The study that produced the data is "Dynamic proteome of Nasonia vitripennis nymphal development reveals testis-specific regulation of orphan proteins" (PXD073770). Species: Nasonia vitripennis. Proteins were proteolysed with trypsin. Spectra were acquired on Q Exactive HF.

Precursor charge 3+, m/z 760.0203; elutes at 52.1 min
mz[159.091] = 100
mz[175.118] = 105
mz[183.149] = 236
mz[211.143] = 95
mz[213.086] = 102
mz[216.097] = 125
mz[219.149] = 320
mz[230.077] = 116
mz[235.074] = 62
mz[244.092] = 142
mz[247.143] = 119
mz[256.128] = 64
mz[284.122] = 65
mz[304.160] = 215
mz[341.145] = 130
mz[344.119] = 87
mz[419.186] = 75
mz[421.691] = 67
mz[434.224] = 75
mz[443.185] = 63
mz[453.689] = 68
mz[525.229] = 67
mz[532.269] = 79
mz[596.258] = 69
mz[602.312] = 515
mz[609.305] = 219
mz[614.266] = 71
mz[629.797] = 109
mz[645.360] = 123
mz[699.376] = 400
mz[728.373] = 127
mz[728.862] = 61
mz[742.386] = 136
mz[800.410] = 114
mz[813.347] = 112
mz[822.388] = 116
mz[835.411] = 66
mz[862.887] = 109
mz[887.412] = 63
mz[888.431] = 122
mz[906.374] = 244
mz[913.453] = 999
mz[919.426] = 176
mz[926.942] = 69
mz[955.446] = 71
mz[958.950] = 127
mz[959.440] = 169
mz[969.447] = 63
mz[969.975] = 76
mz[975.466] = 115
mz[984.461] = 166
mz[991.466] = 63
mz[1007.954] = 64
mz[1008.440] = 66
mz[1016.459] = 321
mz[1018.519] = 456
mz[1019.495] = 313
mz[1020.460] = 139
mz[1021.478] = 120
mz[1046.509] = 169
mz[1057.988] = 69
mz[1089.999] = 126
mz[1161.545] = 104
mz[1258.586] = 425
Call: GSSVHYQM[+15.9949]IPDASNELIDER as its M+1 isotope
Conf.: 90%
Neutral mass: 2277.039 Da (M+1 peak)
Explained peaks:
m/z 175.118: y1
m/z 304.160: y2
m/z 419.186: y3
m/z 532.269: y4
m/z 645.360: y5
m/z 888.431: y7
m/z 975.466: y8
m/z 1046.509: y9
m/z 1161.545: y10
m/z 1258.586: y11
m/z 629.797: y11(2+)
m/z 906.374: b8
m/z 453.689: b8(2+)
m/z 1057.988: y18-H2O(2+)
m/z 284.122: int. PDA